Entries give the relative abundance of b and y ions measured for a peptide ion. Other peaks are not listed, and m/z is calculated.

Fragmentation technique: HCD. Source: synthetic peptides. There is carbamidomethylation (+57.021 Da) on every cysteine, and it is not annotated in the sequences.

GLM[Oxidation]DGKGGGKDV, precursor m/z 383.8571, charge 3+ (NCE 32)
118.086	47	y(1)
171.113	46	b(2)
233.113	67	y(2)
359.198	37	y(8)²⁺
361.208	34	y(3)
416.712	31	y(9)²⁺
418.230	44	y(4)
475.251	24	y(5)
490.229	37	y(10)²⁺
532.273	100	y(6)
660.367	23	y(7)
717.389	37	y(8)
832.416	24	y(9)

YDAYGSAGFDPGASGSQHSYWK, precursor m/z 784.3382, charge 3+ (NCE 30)
147.113	8	y(1)
279.098	100	b(2)
333.192	15	y(2)
350.135	68	b(3)
496.255	6	y(3)
496.733	2	y(8)²⁺
513.198	2	b(4)
540.249	4	y(9)²⁺
575.767	2	y(10)²⁺
583.287	12	y(4)
604.278	5	y(11)²⁺
652.805	87	y(12)²⁺
657.251	1	b(6)
710.318	11	y(13)²⁺
720.346	10	y(5)
783.852	3	y(14)²⁺
812.363	11	y(15)²⁺
847.882	7	y(16)²⁺
848.405	11	y(6)
891.398	6	y(17)²⁺
919.908	14	y(18)²⁺
935.437	4	y(7)
992.458	12	y(8)
1001.440	4	y(19)²⁺
1047.405	2	b(10)
1079.490	20	y(9)
1150.528	6	y(10)
1207.549	10	y(11)
1304.602	55	y(12)
1419.629	8	y(13)
1623.719	1	y(15)

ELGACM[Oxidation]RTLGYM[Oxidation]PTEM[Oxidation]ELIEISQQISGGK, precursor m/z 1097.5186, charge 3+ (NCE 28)
147.113	9	y(1)
204.134	9	y(2)
243.134	9	b(2)
261.156	24	y(3)
300.155	7	b(3)
348.188	68	y(4)
461.272	26	y(5)
589.330	22	y(6)
634.792	4	b(11)²⁺
708.309	8	b(12)²⁺
804.421	87	y(8)
834.360	4	b(7)
871.881	4	b(15)²⁺
917.505	46	y(9)
935.407	6	b(8)
938.472	26	y(17)²⁺
945.399	4	b(16)²⁺
1009.920	12	b(17)²⁺
1011.990	5	y(18)²⁺
1046.548	100	y(10)
1048.491	39	b(9)
1105.513	13	b(10)
1159.632	67	y(11)
1268.576	28	b(11)
1272.716	23	y(12)
1351.613	27	b(23)²⁺
1401.758	14	y(13)
1415.612	49	b(12)
1415.642	49	b(24)²⁺
1524.711	4	y(27)²⁺
1548.794	10	y(14)
1742.755	5	b(15)

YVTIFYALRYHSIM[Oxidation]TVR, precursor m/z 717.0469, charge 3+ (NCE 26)
175.119	22	y(1)
263.139	24	b(2)
364.187	9	b(3)
589.809	6	y(9)²⁺
646.351	7	y(10)²⁺
681.869	9	y(11)²⁺
722.387	5	y(6)
763.401	27	y(12)²⁺
836.935	65	y(13)²⁺
893.477	25	y(14)²⁺
944.001	100	y(15)²⁺
971.524	4	b(8)
993.535	4	y(16)²⁺

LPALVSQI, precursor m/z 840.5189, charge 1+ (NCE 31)
211.144	12	b(2)
260.160	5	y(2)
282.181	100	b(3)
347.193	7	y(3)
395.265	61	b(4)
446.261	3	y(4)
494.334	37	b(5)
559.345	3	y(5)
581.366	10	b(6)
709.424	11	b(7)
727.435	11	y(7)

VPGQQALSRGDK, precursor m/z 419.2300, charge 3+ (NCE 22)
147.113	2	y(1)
197.128	4	b(2)
254.150	1	b(3)
338.193	1	y(6)²⁺
373.711	1	y(7)²⁺
382.208	1	b(4)
437.741	2	y(8)²⁺
501.770	1	y(9)²⁺
510.267	1	b(5)
530.281	42	y(10)²⁺
555.289	4	b(11)²⁺
562.294	2	y(5)
578.807	100	y(11)²⁺
581.304	1	b(6)
675.378	1	y(6)
746.416	1	y(7)
874.474	1	y(8)

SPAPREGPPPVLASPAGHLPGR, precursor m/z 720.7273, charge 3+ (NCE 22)
175.119	10	y(1)
185.092	4	b(2)
256.129	6	b(3)
318.682	6	y(6)²⁺
329.193	38	y(3)
396.704	7	b(8)²⁺
402.727	55	y(8)²⁺
442.277	7	y(4)
445.230	22	b(9)²⁺
446.243	29	y(9)²⁺
481.762	17	y(10)²⁺
493.756	21	b(10)²⁺
538.304	16	y(11)²⁺
543.291	49	b(11)²⁺
579.336	8	y(5)
599.833	56	b(12)²⁺
635.351	60	b(13)²⁺
636.358	25	y(6)
636.365	25	y(13)²⁺
678.867	71	b(14)²⁺
804.448	100	y(8)
859.952	8	b(18)²⁺
891.480	29	y(9)
916.494	37	b(19)²⁺
962.517	26	y(10)
986.505	14	b(10)
1075.601	13	y(11)
1085.574	16	b(11)
1269.695	7	b(13)
1356.727	8	b(14)

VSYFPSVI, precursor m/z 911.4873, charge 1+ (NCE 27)
132.102	1	y(1)
187.108	5	b(2)
231.170	9	y(2)
318.202	3	y(3)
350.171	18	b(3)
415.255	100	y(4)
497.239	8	b(4)
562.324	16	y(5)
594.292	3	b(5)
681.324	4	b(6)
725.387	1	y(6)
780.393	5	b(7)

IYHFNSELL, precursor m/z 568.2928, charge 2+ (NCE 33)
132.102	69	y(1)
245.186	65	y(2)
338.166	7	b(5)²⁺
381.682	4	b(6)²⁺
414.214	71	b(3)
446.203	7	b(7)²⁺
561.282	26	b(4)
675.325	34	b(5)
762.357	32	b(6)
891.400	100	b(7)
1004.484	22	b(8)

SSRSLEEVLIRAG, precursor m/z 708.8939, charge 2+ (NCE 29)
147.076	12	y(2)
175.071	7	b(2)
303.178	32	y(3)
331.172	32	b(3)
416.262	13	y(4)
418.204	9	b(4)
444.725	18	b(8)²⁺
501.267	16	b(9)²⁺
529.346	16	y(5)
531.289	5	b(5)
621.862	22	y(11)²⁺
628.414	42	y(6)
635.859	100	b(11)²⁺
660.331	36	b(6)
671.378	29	b(12)²⁺
757.457	50	y(7)
789.374	42	b(7)
886.499	33	y(8)
888.442	34	b(8)
999.583	19	y(9)
1001.526	44	b(9)
1086.615	54	y(10)
1114.610	17	b(10)

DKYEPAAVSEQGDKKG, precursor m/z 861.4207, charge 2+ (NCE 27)
204.134	12	y(2)
244.129	15	b(2)
332.229	18	y(3)
407.193	19	b(3)
504.278	6	y(5)
536.235	53	b(4)
593.807	20	y(12)²⁺
739.860	25	y(14)²⁺
803.907	17	y(15)²⁺
823.905	26	b(15)²⁺
848.411	23	y(8)
874.430	8	b(8)
947.479	12	y(9)
1018.516	8	y(10)
1089.553	7	y(11)
1186.606	100	y(12)
1315.649	25	y(13)
1390.612	14	b(13)
1478.712	15	y(14)

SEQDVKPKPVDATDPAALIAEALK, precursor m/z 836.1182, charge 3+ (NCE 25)
147.113	5	y(1)
217.082	12	b(2)
260.197	3	y(2)
331.234	4	y(3)
345.140	6	b(3)
460.167	14	b(4)
460.277	3	y(4)
498.808	33	y(10)²⁺
505.269	1	b(9)²⁺
531.314	7	y(5)
554.803	3	b(10)²⁺
556.322	2	y(11)²⁺
559.236	17	b(5)
612.317	14	b(11)²⁺
644.398	8	y(6)
647.836	9	b(12)²⁺
687.331	2	b(6)
698.359	10	b(13)²⁺
755.873	100	b(14)²⁺
784.384	1	b(7)
797.938	5	y(16)²⁺
804.399	2	b(15)²⁺
828.519	9	y(8)
839.918	6	b(16)²⁺
875.436	8	b(17)²⁺
899.556	6	y(9)
910.512	9	y(18)²⁺
912.479	5	b(8)
931.978	5	b(18)²⁺
974.559	8	y(19)²⁺
988.520	3	b(19)²⁺
996.609	52	y(10)
1024.094	5	y(20)²⁺
1081.607	4	y(21)²⁺
1088.560	2	b(21)²⁺
1108.600	1	b(10)
1111.636	13	y(11)
1124.079	2	b(22)²⁺
1145.636	2	y(22)²⁺
1180.621	2	b(23)²⁺
1212.683	7	y(12)
1283.721	5	y(13)
1294.664	1	b(12)
1395.711	2	b(13)
1398.747	4	y(14)
1510.738	6	b(14)
1594.869	1	y(16)